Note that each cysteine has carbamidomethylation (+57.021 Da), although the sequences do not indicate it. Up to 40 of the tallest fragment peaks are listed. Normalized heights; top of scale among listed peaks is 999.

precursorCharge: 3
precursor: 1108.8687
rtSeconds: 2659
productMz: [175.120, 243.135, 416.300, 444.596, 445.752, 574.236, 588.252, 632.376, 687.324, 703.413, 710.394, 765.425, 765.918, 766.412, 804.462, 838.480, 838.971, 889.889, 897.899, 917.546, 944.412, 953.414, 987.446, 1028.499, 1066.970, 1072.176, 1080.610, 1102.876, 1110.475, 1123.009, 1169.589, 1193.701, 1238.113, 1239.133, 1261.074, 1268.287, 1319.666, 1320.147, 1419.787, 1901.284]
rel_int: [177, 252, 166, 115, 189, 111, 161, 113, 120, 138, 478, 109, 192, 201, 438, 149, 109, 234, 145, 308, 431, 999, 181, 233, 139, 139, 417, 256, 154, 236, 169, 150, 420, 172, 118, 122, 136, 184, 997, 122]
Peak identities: 953.414: b16++ | 1419.787: y12 | 710.394: y12++ | 804.462: y7 | 944.412: b16-H2O++ | 1238.113: y21++ | 1080.610: y9 | 917.546: y8 | 1102.876: parent-H2O+++ | 243.135: b2 | 1123.009: b19++ | 765.918: y13-NH3++ | 987.446: b8 | 175.120: y1 | 1169.589: y20++ | 416.300: y3 | 588.252: b5 | 1193.701: y10 | 838.480: y14++ | 703.413: y6 | 1319.666: y22++ | 687.324: b6 | 1261.074: b21++ | 632.376: y5 | 765.425: y13-H2O++
Peptide matches:
  IESEEVYHGTMEEDKQPEIYLTATDLKR, probability 99%
Molecular formula: C144H226N36O52S
Precursor error: -0.7 ppm
Share of listed intensity explained: 76%
Bond coverage: 15 of 27
Protein: Interphotoreceptor matrix proteoglycan 1 (IMPG1, Q17R60)
Protein's organism: Homo sapiens
Order not fixed by the main ion series: I1-E2, S3-E5, G9-D14, K15-Q16, P17-E18, T24-D25, L26-K27

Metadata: The sample was prepared from Homo sapiens. Sample conditions: clinical group: histologically normal; time: adult; material: retina; extract: SDS-PAGE gel protein fractionation; method: gel fractionation, LTQ Orbitrap Velos; fraction: 06. The protease here was trypsin. Fragmented by HCD.